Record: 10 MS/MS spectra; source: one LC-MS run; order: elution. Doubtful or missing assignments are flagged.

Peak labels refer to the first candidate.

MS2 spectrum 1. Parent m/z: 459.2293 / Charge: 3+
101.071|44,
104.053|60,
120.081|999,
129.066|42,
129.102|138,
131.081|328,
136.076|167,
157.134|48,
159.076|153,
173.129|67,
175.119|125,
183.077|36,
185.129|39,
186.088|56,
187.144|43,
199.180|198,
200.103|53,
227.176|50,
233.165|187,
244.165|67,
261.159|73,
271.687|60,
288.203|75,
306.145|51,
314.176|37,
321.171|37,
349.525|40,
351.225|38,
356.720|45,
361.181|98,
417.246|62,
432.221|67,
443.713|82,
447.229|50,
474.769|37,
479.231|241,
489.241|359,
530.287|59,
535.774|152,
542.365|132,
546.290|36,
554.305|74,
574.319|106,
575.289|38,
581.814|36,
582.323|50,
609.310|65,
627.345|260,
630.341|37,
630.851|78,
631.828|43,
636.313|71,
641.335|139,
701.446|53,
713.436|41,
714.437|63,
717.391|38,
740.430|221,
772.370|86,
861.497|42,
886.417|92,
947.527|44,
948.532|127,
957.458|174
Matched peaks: {"120.081": "Imm-F", "131.081": "a2", "479.231": "y8++", "233.165": "FL-CO internal", "957.458": "y8", "159.076": "b2", "535.774": "y9++", "641.335": "y5", "175.119": "y1", "886.417": "y7", "772.370": "y6", "443.713": "y7++", "288.203": "y2", "554.305": "y4", "261.159": "FL internal", "636.313": "y11-NH3++", "609.310": "y10++", "417.246": "y3", "104.053": "Imm-M", "186.088": "AN internal", "306.145": "b3", "157.134": "LA-CO internal", "185.129": "LA internal", "321.171": "y5++"}
Assignment: SAFLANMSHEIR - 98%
Mods: none; Formula: C59H94N18O18S; Order not shown by the fragments: S1-A2

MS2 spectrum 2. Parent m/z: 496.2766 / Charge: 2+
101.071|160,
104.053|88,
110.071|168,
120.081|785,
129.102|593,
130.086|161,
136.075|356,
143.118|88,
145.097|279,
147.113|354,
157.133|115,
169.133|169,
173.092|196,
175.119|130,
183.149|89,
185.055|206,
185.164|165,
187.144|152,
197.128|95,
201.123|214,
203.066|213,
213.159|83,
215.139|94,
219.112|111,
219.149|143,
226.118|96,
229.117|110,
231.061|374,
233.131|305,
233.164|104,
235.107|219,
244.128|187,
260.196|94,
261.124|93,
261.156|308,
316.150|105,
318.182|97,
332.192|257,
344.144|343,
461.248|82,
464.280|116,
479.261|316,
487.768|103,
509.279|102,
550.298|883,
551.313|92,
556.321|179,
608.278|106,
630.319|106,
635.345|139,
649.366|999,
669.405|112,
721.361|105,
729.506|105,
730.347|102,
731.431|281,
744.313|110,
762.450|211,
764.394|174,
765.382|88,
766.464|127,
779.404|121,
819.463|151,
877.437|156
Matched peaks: {"129.102": "y1-H2O", "147.113": "y1", "145.097": "a2", "173.092": "b2", "244.128": "b3", "130.086": "y1-NH3", "819.463": "y7", "635.345": "y5", "464.280": "p-CH4SO++", "487.768": "p-NH3++", "226.118": "b3-H2O", "260.196": "y2", "104.053": "Imm-M"}
Assignment: TAAILM[Oxidation]DIK - 90%
Mods: oxidation on M6; Formula: C43H78N10O14S; Order not shown by the fragments: T1-A2, L5-D7
Another precursor seems to contribute: DDIVAFANK, charge 2, m/z 496.76; its peaks: b2 231.061, y2 261.156, y3 332.192, b3 344.144, y4 479.261, y5 550.298, y6 649.366, y7 762.450

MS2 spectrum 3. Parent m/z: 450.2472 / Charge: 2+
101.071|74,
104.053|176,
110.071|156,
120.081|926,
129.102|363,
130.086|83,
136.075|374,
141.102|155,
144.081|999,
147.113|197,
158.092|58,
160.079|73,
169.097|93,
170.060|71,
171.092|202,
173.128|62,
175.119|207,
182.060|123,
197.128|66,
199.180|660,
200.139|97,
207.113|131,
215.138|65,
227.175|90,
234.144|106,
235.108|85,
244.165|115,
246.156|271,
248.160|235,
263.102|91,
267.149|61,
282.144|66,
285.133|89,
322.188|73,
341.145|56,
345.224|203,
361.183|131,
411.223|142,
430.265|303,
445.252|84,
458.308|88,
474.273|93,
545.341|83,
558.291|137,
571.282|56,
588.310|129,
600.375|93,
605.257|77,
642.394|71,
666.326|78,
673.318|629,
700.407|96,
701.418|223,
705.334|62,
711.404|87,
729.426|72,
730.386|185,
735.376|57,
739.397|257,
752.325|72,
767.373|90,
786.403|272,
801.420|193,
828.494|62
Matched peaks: {"120.081": "Imm-F", "199.180": "a2", "673.318": "y5", "136.075": "Imm-Y", "129.102": "y1-H2O", "786.403": "y6", "248.160": "y2", "147.113": "y1", "411.223": "y3", "558.291": "y4", "227.175": "b2", "130.086": "y1-NH3", "735.376": "b6-H2O"}
Assignment: LIDFYTK - 99%
Mods: none; Formula: C44H66N8O12; Order not shown by the fragments: none
Another precursor seems to contribute: AYFHVSPSIGIR, charge 3, m/z 449.58; its peaks: y1 175.119, b2 235.108, y3 345.224, y4 458.308, y5 545.341, y6 642.394, b6 705.334, y7 729.426, y8 828.494

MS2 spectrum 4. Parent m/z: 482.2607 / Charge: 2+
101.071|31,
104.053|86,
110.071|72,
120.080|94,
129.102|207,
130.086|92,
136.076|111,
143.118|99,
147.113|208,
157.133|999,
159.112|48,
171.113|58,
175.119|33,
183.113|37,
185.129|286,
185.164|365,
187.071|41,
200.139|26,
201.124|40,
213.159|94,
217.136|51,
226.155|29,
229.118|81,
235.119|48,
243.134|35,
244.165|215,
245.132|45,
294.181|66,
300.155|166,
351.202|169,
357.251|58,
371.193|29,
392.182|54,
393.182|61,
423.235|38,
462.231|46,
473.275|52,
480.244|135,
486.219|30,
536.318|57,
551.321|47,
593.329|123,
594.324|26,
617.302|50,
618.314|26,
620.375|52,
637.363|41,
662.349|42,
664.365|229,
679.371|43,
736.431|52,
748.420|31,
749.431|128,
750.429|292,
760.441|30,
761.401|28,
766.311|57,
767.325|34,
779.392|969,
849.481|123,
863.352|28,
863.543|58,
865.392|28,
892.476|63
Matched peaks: {"157.133": "a2", "779.392": "y7", "185.129": "b2", "664.365": "y6", "147.113": "y1", "129.102": "y1-H2O", "351.202": "y3", "300.155": "b3", "480.244": "y4", "593.329": "y5", "120.080": "Imm-F", "130.086": "y1-NH3", "229.118": "LD internal", "294.181": "y2", "892.476": "y8", "462.231": "y4-H2O", "187.071": "DA internal", "201.124": "LD-CO internal", "243.134": "LE internal", "371.193": "b4"}
Assignment: ALDALEGFK - 99%
Mods: none; Formula: C44H70N10O14; From protein: Chaperonin GroEL (groL, A0A414L7M1); Species: Bacteroides intestinalis; Order not shown by the fragments: none

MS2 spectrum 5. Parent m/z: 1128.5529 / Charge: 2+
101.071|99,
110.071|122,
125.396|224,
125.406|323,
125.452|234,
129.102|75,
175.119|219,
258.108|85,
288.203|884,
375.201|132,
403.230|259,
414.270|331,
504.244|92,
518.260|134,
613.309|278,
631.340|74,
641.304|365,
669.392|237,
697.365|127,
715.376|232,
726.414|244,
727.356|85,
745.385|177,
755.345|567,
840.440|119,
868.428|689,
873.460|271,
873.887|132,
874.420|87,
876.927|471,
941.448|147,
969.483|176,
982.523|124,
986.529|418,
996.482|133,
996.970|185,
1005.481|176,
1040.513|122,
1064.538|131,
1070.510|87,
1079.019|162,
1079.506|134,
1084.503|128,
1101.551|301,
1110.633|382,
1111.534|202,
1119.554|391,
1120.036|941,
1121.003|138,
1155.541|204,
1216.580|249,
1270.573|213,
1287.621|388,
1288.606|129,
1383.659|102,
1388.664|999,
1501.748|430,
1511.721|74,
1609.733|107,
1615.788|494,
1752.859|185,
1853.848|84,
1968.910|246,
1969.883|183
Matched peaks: {"1388.664": "y12", "1120.036": "p-NH3++", "288.203": "y2", "868.428": "b7", "755.345": "b6", "1615.788": "y14", "876.927": "y15++", "1501.748": "y13", "986.529": "y8", "1119.554": "p-H2O++", "1287.621": "y11", "641.304": "b5", "1101.551": "y9", "613.309": "a5", "403.230": "y3", "1216.580": "y10", "1968.910": "b17", "175.119": "y1", "1270.573": "b11", "1155.541": "b10", "1752.859": "y15", "996.970": "y17-NH3++", "745.385": "y6", "969.483": "b8", "1005.481": "y17++", "1079.019": "y18++", "941.448": "y16++", "518.260": "y4", "996.482": "y17-H2O++", "375.201": "b3", "1040.513": "b9", "110.071": "Imm-H", "840.440": "a7", "1383.659": "b12", "101.071": "Imm-Q", "504.244": "b4", "1070.510": "y18-NH3++", "258.108": "QE internal", "727.356": "a6", "1853.848": "b16", "1511.721": "b13", "631.340": "y5"}
Assignment: VFQEHNITADDIQNLDDIR - 99%
Mods: none; Formula: C96H150N28O35; Order not shown by the fragments: none

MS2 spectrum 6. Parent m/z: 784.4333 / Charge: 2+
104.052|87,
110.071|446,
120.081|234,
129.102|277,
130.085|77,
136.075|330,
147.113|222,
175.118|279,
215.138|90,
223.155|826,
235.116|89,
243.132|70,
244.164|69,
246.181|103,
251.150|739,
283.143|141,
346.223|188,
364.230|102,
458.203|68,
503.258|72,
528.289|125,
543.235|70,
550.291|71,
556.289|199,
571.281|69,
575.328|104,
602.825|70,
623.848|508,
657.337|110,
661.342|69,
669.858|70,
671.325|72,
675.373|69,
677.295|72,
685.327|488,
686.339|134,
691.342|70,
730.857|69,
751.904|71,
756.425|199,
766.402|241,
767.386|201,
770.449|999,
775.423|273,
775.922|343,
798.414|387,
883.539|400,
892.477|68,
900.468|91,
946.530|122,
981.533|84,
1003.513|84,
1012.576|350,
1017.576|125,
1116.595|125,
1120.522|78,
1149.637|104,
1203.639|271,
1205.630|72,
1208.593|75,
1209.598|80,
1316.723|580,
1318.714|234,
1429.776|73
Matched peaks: {"770.449": "y7", "623.848": "y11++", "685.327": "b6", "110.071": "Imm-H", "883.539": "y8", "798.414": "b7", "1012.576": "y9", "775.922": "p-NH3++", "175.118": "y1", "775.423": "p-H2O++", "556.289": "b5", "528.289": "a5", "657.337": "a6", "575.328": "y10++", "1149.637": "y10", "503.258": "b9-H2O++"}
Assignment: [Gln->pyro-Glu]-QPLPHELPQGTLVR - 90%
Mods: cyclisation to pyroglutamate on the N-terminus; Formula: C71H114N20O20; Order not shown by the fragments: Q1-L3, P8-V13

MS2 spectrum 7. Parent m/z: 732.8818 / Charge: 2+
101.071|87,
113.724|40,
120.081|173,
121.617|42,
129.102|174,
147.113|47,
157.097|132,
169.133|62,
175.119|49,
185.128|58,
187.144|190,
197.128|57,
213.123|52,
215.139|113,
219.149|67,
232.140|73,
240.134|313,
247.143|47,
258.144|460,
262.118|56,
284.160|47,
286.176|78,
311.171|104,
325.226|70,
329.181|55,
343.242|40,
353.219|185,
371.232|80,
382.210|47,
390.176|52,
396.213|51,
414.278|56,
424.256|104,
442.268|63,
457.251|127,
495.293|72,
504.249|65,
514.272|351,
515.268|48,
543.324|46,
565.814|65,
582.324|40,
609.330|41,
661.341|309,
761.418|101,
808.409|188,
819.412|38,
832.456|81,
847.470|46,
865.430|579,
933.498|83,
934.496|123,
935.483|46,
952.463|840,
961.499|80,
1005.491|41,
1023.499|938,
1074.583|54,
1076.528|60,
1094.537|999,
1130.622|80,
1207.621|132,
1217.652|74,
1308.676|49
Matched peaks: {"1094.537": "y11", "1023.499": "y10", "952.463": "y9", "865.430": "y8", "258.144": "b3", "514.272": "y5", "240.134": "b3-H2O", "661.341": "y6", "187.144": "TI-CO internal", "808.409": "y7", "353.219": "b4-H2O", "129.102": "a2", "120.081": "Imm-F", "157.097": "b2", "1207.621": "y12", "457.251": "y4", "215.139": "TI internal", "424.256": "b5-H2O", "101.071": "Imm-Q", "371.232": "b4", "286.176": "TIA internal", "232.140": "y2", "495.293": "b6-H2O", "442.268": "b5", "1076.528": "y11-H2O", "185.128": "IA internal", "197.128": "TI-H2O internal", "175.119": "y1", "1308.676": "y13", "1005.491": "y10-H2O", "582.324": "b7-H2O"}
Assignment: GVTIAASGFFGPQGR - 99%
Mods: none; Formula: C66H101N19O19; Order not shown by the fragments: G1-V2, P12-Q13
Another precursor seems to contribute: FNQLEAPFEIQK, charge 2, m/z 732.38; its peaks: y1 147.113, b2 262.118, b3 390.176, y6 761.418, y7 832.456, y8 961.499, y9 1074.583

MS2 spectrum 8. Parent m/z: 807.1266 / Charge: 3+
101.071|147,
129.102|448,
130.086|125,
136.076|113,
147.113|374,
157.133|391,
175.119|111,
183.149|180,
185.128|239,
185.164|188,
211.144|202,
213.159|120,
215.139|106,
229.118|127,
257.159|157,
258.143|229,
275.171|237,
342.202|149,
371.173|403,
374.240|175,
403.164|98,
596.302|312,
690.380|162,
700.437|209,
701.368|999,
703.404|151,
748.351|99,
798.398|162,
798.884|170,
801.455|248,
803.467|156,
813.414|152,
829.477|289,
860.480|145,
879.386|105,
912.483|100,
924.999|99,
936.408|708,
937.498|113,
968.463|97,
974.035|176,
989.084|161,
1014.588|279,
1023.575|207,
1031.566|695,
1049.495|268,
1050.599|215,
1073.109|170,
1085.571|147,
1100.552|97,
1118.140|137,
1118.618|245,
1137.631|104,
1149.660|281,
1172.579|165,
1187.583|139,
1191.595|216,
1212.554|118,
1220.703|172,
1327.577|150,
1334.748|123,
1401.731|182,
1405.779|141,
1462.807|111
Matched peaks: {"129.102": "y1-H2O", "157.133": "a2", "147.113": "y1", "829.477": "y8", "1149.660": "b10", "1014.588": "y10", "801.455": "p-NH3+++", "185.128": "b2", "275.171": "y2", "258.143": "y2-NH3", "1050.599": "b9", "700.437": "y7", "1023.575": "b20++", "974.035": "b19++", "374.240": "y3", "1220.703": "b11", "1073.109": "b21++", "989.084": "y19++", "257.159": "y2-H2O", "703.404": "b13++", "342.202": "y7-NH3++", "101.071": "Imm-Q", "860.480": "b16++", "1405.779": "b13", "1118.140": "y21++", "130.086": "y1-NH3", "1334.748": "b12", "937.498": "b8", "1462.807": "b14"}
Assignment: AIEEPLRQIVANAGKEGAVVVQK - 99%
Mods: none; Formula: C106H183N31O33; Order not shown by the fragments: A1-I2, P5-Q8, G17-V19

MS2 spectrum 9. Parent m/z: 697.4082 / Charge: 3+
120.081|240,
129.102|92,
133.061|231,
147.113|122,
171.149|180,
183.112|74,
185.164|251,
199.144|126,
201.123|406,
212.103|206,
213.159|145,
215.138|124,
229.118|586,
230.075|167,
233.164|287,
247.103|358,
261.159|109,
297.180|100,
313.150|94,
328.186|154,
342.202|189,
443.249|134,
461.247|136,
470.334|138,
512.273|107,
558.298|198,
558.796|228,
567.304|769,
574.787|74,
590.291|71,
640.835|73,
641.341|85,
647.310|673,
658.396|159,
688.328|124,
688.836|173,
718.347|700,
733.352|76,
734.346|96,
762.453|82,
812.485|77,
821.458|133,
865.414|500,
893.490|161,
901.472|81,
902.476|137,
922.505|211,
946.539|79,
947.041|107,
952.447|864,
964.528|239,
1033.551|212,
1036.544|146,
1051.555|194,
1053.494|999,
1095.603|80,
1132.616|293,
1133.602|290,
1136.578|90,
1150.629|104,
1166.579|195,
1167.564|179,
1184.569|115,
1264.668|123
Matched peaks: {"171.149": "a2", "199.144": "b2", "147.113": "y1", "947.041": "y17++ isotope", "129.102": "y1-H2O", "1095.603": "y10", "946.539": "y17++", "812.485": "y7"}
Assignment: VVLAILKEEPDAPVEQVIK - 60%
Another precursor seems to contribute: LFPNTYGMPLIK, charge 2, m/z 697.38; its peaks: b2 261.159, y4 470.334, y6 658.396, y7 821.458, y8 922.505, y9 1036.544, y10 1133.602

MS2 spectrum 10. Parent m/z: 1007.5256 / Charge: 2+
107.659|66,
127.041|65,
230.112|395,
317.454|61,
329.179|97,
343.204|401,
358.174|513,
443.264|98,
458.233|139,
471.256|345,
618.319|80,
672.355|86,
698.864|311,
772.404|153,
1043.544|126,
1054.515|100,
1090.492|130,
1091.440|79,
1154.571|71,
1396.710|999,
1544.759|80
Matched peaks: {"1396.710": "y13", "358.174": "b3", "343.204": "y3", "471.256": "b4", "698.864": "y13++", "772.404": "y14++", "458.233": "y4", "1043.544": "y10", "443.264": "a4", "329.179": "NLT internal", "672.355": "y6", "618.319": "b5", "1154.571": "y11-NH3"}
Assignment: [Gln->pyro-Glu]-QFVLFPQQSGNLTIDPAR - 90%
Mods: cyclisation to pyroglutamate on the N-terminus; Formula: C92H140N24O27; Order not shown by the fragments: Q1-V3, P6-Q8, S9-L12, T13-I14, P16-R18

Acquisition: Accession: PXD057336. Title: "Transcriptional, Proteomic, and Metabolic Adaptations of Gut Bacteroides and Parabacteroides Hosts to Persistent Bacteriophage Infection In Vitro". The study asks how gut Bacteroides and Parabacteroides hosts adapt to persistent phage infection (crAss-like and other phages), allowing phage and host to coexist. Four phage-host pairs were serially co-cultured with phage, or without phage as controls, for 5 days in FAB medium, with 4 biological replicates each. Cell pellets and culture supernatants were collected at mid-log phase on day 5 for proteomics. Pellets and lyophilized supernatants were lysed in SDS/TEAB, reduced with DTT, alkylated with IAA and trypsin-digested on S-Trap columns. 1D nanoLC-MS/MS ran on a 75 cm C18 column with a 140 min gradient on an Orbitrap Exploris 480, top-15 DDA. The protease used was trypsin. The mass spectrometer used was Orbitrap Exploris 480, with HCD as the fragmentation method.